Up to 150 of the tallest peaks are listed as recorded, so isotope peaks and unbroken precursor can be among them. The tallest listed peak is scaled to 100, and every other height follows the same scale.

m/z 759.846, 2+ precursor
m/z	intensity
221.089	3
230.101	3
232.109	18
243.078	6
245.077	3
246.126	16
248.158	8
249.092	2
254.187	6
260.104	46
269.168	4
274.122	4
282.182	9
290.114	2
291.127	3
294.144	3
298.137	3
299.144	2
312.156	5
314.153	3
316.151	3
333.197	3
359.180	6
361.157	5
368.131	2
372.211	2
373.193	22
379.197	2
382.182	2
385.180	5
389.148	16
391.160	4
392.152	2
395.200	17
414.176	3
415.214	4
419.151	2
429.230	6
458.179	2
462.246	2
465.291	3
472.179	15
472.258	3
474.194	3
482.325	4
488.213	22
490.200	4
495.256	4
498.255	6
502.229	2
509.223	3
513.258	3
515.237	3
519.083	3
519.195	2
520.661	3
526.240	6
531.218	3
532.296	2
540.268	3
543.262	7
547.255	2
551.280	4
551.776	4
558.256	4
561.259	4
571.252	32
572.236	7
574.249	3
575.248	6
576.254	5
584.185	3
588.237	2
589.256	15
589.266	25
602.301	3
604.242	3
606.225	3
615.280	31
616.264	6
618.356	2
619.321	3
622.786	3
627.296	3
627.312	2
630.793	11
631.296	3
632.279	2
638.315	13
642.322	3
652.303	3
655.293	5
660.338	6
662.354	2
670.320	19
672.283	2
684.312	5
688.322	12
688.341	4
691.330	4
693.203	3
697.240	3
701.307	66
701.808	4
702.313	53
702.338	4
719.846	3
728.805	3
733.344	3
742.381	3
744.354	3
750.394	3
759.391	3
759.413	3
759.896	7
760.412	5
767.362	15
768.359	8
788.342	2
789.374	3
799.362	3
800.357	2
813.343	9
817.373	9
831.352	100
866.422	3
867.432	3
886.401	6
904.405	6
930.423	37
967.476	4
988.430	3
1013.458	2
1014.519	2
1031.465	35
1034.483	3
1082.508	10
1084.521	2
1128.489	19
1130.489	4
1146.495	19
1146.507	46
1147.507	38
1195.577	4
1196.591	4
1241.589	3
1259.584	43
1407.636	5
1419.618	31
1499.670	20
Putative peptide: VC[Carbamidomethyl]IDTVESGYM[Oxidation]TK, probability 99%
PTMs: carbamidomethylation on C2 and oxidation on M11
Monoisotopic mass: 1517.6742 Da
Share of listed intensity explained: 57%
Backbone bonds with an ion: 11 of 12
Precursor neutral mass: 1517.677 Da
Fragment matches: int(GY) 221.09, a2 232.11, int(C[Carbamidomethyl]I-CO) 246.13, y2 248.16, int(M[Oxidation]T) 249.09, b2 260.10, int(C[Carbamidomethyl]I) 274.12, int(DTV-H2O) 298.14, int(DTV) 316.15, b3 373.19, int(C[Carbamidomethyl]ID) 389.15, y3 395.20, int(IDTV) 429.23, b4 488.21, y5-CH4SO 551.28, y4 558.26, b5-H2O 571.25, b5 589.27, y5 615.28, y6-CH4SO 638.32, a6 660.34, b6-H2O 670.32, y6-H2O 684.31, b6 688.34, y12-H2O++ 701.31, y12-H2O++ isotope 701.81, a7 789.37, b7-H2O 799.36, y7-H2O 813.34, b7 817.37, y7 831.35, y8-CH4SO 866.42, y8-CH4SO isotope 867.43, b8-H2O 886.40, b8 904.41, y8 930.42, y9-CH4SO 967.48, y9-H2O 1013.46, y9 1031.47, y10-H2O 1128.49, y10 1146.50, y11-CH4SO 1195.58, y11-CH4SO isotope 1196.59, y11-H2O 1241.59, y11 1259.58, y12 1419.62

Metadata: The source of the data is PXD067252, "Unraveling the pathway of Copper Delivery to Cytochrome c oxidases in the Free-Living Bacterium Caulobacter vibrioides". The biological source of the sample is Caulobacter vibrioides NA1000. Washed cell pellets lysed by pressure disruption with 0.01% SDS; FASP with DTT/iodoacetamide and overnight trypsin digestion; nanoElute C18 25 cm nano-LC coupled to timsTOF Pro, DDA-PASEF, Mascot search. Digestion enzyme: trypsin. Analysis was carried out on timsTOF Pro.